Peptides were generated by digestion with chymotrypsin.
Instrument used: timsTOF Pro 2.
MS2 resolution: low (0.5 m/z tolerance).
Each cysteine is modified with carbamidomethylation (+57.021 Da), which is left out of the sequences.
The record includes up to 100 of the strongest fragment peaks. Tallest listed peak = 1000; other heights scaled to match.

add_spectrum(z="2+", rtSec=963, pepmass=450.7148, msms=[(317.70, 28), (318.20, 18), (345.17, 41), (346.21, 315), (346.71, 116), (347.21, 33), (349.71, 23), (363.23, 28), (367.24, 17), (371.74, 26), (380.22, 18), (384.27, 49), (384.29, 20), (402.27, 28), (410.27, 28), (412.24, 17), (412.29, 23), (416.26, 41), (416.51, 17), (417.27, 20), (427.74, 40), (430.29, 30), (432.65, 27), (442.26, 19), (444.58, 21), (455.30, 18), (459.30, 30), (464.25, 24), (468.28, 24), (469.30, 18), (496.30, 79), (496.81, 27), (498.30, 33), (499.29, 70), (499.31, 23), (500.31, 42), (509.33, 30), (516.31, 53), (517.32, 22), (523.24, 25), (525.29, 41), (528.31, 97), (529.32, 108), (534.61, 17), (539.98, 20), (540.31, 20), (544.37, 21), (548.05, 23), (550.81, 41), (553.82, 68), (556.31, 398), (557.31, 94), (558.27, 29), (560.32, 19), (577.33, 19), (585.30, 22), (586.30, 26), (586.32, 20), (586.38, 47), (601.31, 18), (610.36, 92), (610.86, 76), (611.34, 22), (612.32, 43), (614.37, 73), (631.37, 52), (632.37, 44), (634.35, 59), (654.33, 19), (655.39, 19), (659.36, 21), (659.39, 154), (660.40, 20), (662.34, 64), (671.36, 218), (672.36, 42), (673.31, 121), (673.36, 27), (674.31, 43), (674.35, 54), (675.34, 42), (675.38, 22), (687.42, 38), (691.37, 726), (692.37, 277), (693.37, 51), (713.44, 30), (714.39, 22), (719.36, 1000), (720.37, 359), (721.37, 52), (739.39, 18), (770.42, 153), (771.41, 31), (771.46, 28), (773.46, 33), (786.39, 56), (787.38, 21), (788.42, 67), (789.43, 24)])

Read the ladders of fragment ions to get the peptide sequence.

The precursor is at m/z 450.7148, its charge is 2+, and its neutral mass is 899.415 Da.

Stepping through the y ions from the C-terminus, beginning from water plus a proton (19.018):
y2 345.17: +326.15 = possibly Y + Y
y3 402.27: +57.10 = G
y5 673.31: +271.04 = possibly D + R
y6 786.39: +113.08 = L/I
Spacing between the final y ion and MH+: 114.03 = possibly N, or G + G

Stepping through the b ions from the N-terminus, beginning from a proton (1.007):
b(n) 384.29: +383.28 = a gap, not read here
b(n) 556.31: +172.02 = possibly A + T, or D + G
b(n) 719.36: +163.05 = Y
Going from the last b ion to the whole peptide (MH+ minus water): 163.05 = Y

b 384.29 plus y 673.31 differs from the neutral mass plus two protons by 156.17 = R
b 384.29 plus y 402.27 differs from the neutral mass plus two protons by 114.87 = D

What the steps support is [114.03]LRDGYY; they leave the rest open. L is written for L/I.

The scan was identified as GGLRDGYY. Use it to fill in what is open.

Gap 114.03 -> GG (114.043)
The peptide's calculated mass is 899.414 Da.

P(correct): 99%
Identified fragments: {"345.17": "y2", "384.29": "b4", "402.27": "y3", "528.31": "a6", "556.31": "b6", "557.31": "b6 isotope", "673.31": "y5", "719.36": "b7", "720.37": "b7 isotope", "786.39": "y6", "787.38": "y6 isotope"}